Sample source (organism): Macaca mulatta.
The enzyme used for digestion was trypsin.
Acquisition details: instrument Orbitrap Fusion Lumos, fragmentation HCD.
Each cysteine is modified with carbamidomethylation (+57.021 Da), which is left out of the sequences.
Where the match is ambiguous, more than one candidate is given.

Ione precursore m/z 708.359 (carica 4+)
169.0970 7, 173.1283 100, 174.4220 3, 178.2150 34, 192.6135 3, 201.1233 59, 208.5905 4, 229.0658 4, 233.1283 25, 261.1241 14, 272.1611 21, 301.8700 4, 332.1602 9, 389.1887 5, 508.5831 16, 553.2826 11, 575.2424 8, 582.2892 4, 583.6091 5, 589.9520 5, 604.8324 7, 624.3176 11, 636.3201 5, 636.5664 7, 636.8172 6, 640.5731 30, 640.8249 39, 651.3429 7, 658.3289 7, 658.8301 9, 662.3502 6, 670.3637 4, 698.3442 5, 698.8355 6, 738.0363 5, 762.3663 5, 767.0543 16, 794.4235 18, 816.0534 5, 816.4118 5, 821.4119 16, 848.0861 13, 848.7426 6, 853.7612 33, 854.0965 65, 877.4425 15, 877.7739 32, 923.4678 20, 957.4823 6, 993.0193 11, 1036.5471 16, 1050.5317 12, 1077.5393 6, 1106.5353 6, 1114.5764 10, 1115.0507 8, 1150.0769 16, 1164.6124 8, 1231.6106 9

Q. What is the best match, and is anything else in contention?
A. SLAPYAQDAQEKLNHQLEGLAFQMK, near certain, 99%

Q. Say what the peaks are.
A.
  169.0970 internal AP
  173.1283 a2
  201.1233 b2
  261.1241 y2-NH3
  272.1611 b3
  332.1602 internal APY
  389.1887 y3-NH3
  553.2826 y4
  624.3176 y5
  640.5731 y22⁴⁺
  640.8249 y22⁴⁺ M+1
  651.3429 y11²⁺
  658.3289 y23⁴⁺
  662.3502 y17³⁺
  767.0543 y20³⁺
  794.4235 y7
  821.4119 y21³⁺
  853.7612 y22³⁺
  854.0965 y22³⁺ M+1
  877.4425 y23³⁺
  877.7739 y23³⁺ M+1
  923.4678 y8
  993.0193 y17²⁺
  1036.5471 y9
  1050.5317 y18²⁺
  1150.0769 y20²⁺
  1164.6124 y10
  1231.6106 y21²⁺